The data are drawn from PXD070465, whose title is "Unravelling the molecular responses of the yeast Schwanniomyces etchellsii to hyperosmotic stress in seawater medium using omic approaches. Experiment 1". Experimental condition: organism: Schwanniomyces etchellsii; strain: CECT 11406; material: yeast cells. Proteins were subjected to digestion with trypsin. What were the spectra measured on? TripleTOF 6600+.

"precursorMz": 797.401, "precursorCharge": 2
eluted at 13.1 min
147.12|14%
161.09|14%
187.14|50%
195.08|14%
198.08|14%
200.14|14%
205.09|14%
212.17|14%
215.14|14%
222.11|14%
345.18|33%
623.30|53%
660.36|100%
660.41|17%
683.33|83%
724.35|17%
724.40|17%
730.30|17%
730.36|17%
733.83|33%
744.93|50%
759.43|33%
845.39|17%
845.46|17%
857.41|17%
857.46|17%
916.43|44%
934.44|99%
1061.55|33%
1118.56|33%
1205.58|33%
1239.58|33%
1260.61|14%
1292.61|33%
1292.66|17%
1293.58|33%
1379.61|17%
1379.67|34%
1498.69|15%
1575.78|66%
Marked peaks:
660.36	y6
759.43	y7 +V
1061.55	y10 +SSQ
1118.56	y11 +G
1205.58	y12 +S
1379.67	y14 +SS
215.14	b2 +TL
934.44	b10
916.43	b10-H2O
Candidates:
- TLSSSGSSQVPDSLTK (0.90)
Theoretical neutral mass: 1592.7893 Da
Matched intensity: 35%
Cleavages seen: 6 of 15